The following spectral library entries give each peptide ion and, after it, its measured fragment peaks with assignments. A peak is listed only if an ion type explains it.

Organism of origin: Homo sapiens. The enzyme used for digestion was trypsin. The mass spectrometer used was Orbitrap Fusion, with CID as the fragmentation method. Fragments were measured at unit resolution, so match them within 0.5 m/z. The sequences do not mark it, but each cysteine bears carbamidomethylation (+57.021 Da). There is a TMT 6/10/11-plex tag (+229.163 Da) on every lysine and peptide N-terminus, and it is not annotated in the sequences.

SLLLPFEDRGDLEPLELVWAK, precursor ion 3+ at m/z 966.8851
{"mz": 317.4, "i": 25} <y3^2 or b1>
{"mz": 376.4, "i": 17} <y1>
{"mz": 447.1, "i": 39} <y2>
{"mz": 543.2, "i": 73} <b3>
{"mz": 633.3, "i": 100} <y3>
{"mz": 656.3, "i": 32} <b4>
{"mz": 732.3, "i": 24} <y4>
{"mz": 735.4, "i": 23} <b5-H2O>
{"mz": 737.1, "i": 85} <b11^2>
{"mz": 793.9, "i": 38} <b12^2>
{"mz": 900.5, "i": 27} <b6>
{"mz": 935.6, "i": 16} <y14^2>
{"mz": 1084.2, "i": 15} <b17^2>
{"mz": 1133.4, "i": 62} <b18^2>
{"mz": 1184.5, "i": 59} <y8>
{"mz": 1291.5, "i": 30} <y20^2>
{"mz": 1426.9, "i": 85} <y10>
{"mz": 1714.8, "i": 19} <b13>
Certainty: near certain

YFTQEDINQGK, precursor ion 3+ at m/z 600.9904
{"mz": 281.2, "i": 7} <y3^2>
{"mz": 338.3, "i": 25} <y4^2>
{"mz": 376.2, "i": 14} <y1>
{"mz": 377.3, "i": 3} <y1 isotope>
{"mz": 394.8, "i": 5} <y5^2>
{"mz": 433.3, "i": 92} <y2>
{"mz": 434.4, "i": 13} <y2 isotope>
{"mz": 449.8, "i": 3} <b5^2>
{"mz": 452.4, "i": 4} <y6^2>
{"mz": 507.2, "i": 23} <b6^2>
{"mz": 540.3, "i": 5} <b2>
{"mz": 554.9, "i": 4} <b7-H2O^2>
{"mz": 561.3, "i": 22} <y3>
{"mz": 562.3, "i": 3} <y3 isotope>
{"mz": 564.0, "i": 59} <b7^2>
{"mz": 595.3, "i": 52} <prec-H2O^3>
{"mz": 620.8, "i": 15} <b8^2>
{"mz": 641.4, "i": 7} <b3>
{"mz": 658.4, "i": 23} <y4-NH3>
{"mz": 659.5, "i": 3} <y4-NH3 isotope>
{"mz": 675.5, "i": 34} <y4>
{"mz": 676.4, "i": 15} <y4 isotope>
{"mz": 685.0, "i": 100} <b9^2>
{"mz": 713.5, "i": 22} <b10^2>
{"mz": 769.4, "i": 9} <b4>
{"mz": 770.3, "i": 2} <b4 isotope>
{"mz": 898.4, "i": 7} <b5>
{"mz": 899.5, "i": 3} <b5 isotope>
{"mz": 1013.6, "i": 34} <b6>
{"mz": 1014.7, "i": 16} <b6 isotope>
{"mz": 1126.6, "i": 30} <b7>
{"mz": 1127.6, "i": 11} <b7 isotope>
{"mz": 1240.7, "i": 4} <b8>
{"mz": 1241.7, "i": 2} <b8 isotope>
Certainty: near certain

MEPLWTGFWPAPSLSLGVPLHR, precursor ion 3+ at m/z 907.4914
{"mz": 490.1, "i": 10} <b2>
{"mz": 522.3, "i": 66} <y4>
{"mz": 523.4, "i": 14} <y4 isotope>
{"mz": 588.5, "i": 51} <y11^2>
{"mz": 621.4, "i": 8} <y5>
{"mz": 672.6, "i": 57} <y13^2>
{"mz": 678.4, "i": 20} <y6>
{"mz": 700.3, "i": 15} <b4>
{"mz": 765.2, "i": 18} <y14^2>
{"mz": 821.8, "i": 13} <b12^2>
{"mz": 867.8, "i": 11} <y16^2>
{"mz": 878.3, "i": 15} <y8>
{"mz": 886.4, "i": 21} <b5>
{"mz": 887.3, "i": 9} <b5 isotope>
{"mz": 973.6, "i": 7} <y9-H2O>
{"mz": 1044.4, "i": 28} <b7>
{"mz": 1045.3, "i": 10} <b7 isotope>
{"mz": 1050.9, "i": 8} <b17^2>
{"mz": 1100.5, "i": 7} <b18^2>
{"mz": 1107.0, "i": 7} <y20-H2O^2>
{"mz": 1116.4, "i": 8} <y20^2>
{"mz": 1175.8, "i": 49} <y11>
{"mz": 1176.6, "i": 27} <y11 isotope>
{"mz": 1191.6, "i": 52} <b8>
{"mz": 1192.5, "i": 31} <b8 isotope>
{"mz": 1246.7, "i": 9} <y12>
{"mz": 1247.9, "i": 8} <y12 isotope>
{"mz": 1274.0, "i": 13} <b21^2>
{"mz": 1343.8, "i": 100} <y13>
{"mz": 1344.8, "i": 91} <y13 isotope>
{"mz": 1349.7, "i": 7} <a9>
{"mz": 1377.8, "i": 73} <b9>
{"mz": 1378.7, "i": 63} <b9 isotope>
{"mz": 1545.6, "i": 18} <b11>
{"mz": 1546.7, "i": 16} <b11 isotope>
Certainty: near certain

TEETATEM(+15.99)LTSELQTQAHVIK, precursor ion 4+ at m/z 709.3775
{"mz": 363.3, "i": 10} <y4^2>
{"mz": 376.3, "i": 30} <y1>
{"mz": 398.9, "i": 20} <y5^2>
{"mz": 463.1, "i": 23} <y6^2>
{"mz": 489.4, "i": 22} <y2>
{"mz": 513.6, "i": 57} <y7^2>
{"mz": 566.5, "i": 9} <y13^3>
{"mz": 615.6, "i": 25} <y14^3>
{"mz": 633.9, "i": 65} <y9^2>
{"mz": 676.7, "i": 82} <b10^2>
{"mz": 692.4, "i": 18} <y16^3>
{"mz": 698.7, "i": 65} <y10^2>
{"mz": 741.8, "i": 76} <y11^2>
{"mz": 761.4, "i": 30} <b5>
{"mz": 762.6, "i": 9} <b5 isotope>
{"mz": 784.8, "i": 28} <b12^2>
{"mz": 792.4, "i": 100} <y12^2>
{"mz": 832.6, "i": 12} <b13-H2O^2>
{"mz": 841.4, "i": 21} <b13^2>
{"mz": 849.0, "i": 26} <y13^2>
{"mz": 862.4, "i": 14} <b6>
{"mz": 905.5, "i": 9} <b14^2>
{"mz": 923.0, "i": 39} <y14^2>
{"mz": 987.1, "i": 10} <y15^2>
{"mz": 991.5, "i": 21} <b7>
{"mz": 992.5, "i": 10} <b7 isotope>
{"mz": 1138.6, "i": 14} <b8>
{"mz": 1139.5, "i": 13} <b8 isotope>
Certainty: near certain

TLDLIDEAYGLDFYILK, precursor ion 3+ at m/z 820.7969
{"mz": 376.2, "i": 38} <y1>
{"mz": 377.2, "i": 10} <y1 isotope>
{"mz": 471.3, "i": 3} <y2-H2O>
{"mz": 489.3, "i": 28} <y2>
{"mz": 490.2, "i": 7} <y2 isotope>
{"mz": 602.4, "i": 17} <y3>
{"mz": 661.2, "i": 17} <b10^2>
{"mz": 716.5, "i": 11} <y10^2>
{"mz": 765.6, "i": 11} <y4>
{"mz": 785.4, "i": 3} <b5>
{"mz": 912.5, "i": 3} <y5>
{"mz": 920.9, "i": 3} <b14-H2O^2>
{"mz": 930.2, "i": 100} <b14^2>
{"mz": 986.5, "i": 33} <b15^2>
{"mz": 1027.8, "i": 6} <y6>
{"mz": 1043.2, "i": 98} <b16^2>
{"mz": 1100.6, "i": 8} <b8>
{"mz": 1263.7, "i": 4} <b9>
{"mz": 1433.8, "i": 4} <b11>
{"mz": 1434.7, "i": 3} <b11 isotope>
Certainty: near certain

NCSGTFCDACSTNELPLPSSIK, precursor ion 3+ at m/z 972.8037
{"mz": 376.3, "i": 14} <y1>
{"mz": 380.7, "i": 11} <y5^2>
{"mz": 485.9, "i": 10} <y7^2>
{"mz": 489.3, "i": 4} <y2>
{"mz": 542.3, "i": 3} <y8^2>
{"mz": 576.4, "i": 7} <y3>
{"mz": 577.3, "i": 3} <y3 isotope>
{"mz": 591.4, "i": 2} <b3>
{"mz": 663.4, "i": 2} <y4>
{"mz": 749.4, "i": 3} <b5>
{"mz": 760.7, "i": 100} <y5>
{"mz": 896.4, "i": 5} <b6>
{"mz": 897.5, "i": 3} <b6 isotope>
{"mz": 908.7, "i": 11} <b14-H2O^2>
{"mz": 917.3, "i": 46} <b14^2>
{"mz": 1022.4, "i": 2} <b16^2>
{"mz": 1056.4, "i": 3} <b7>
{"mz": 1079.0, "i": 21} <b17^2>
{"mz": 1083.8, "i": 8} <y8>
{"mz": 1212.7, "i": 3} <y9>
{"mz": 1242.5, "i": 10} <b9>
{"mz": 1243.5, "i": 4} <b9 isotope>
{"mz": 1262.5, "i": 10} <b21-H2O^2 or b21-NH3^2>
{"mz": 1271.3, "i": 6} <b21^2>
{"mz": 1402.5, "i": 10} <b10>
{"mz": 1403.6, "i": 4} <b10 isotope>
{"mz": 1489.6, "i": 2} <b11>
{"mz": 1590.6, "i": 4} <b12>
{"mz": 1591.6, "i": 2} <b12 isotope>
{"mz": 1946.9, "i": 8} <b15>
{"mz": 1947.9, "i": 6} <b15 isotope>
Certainty: near certain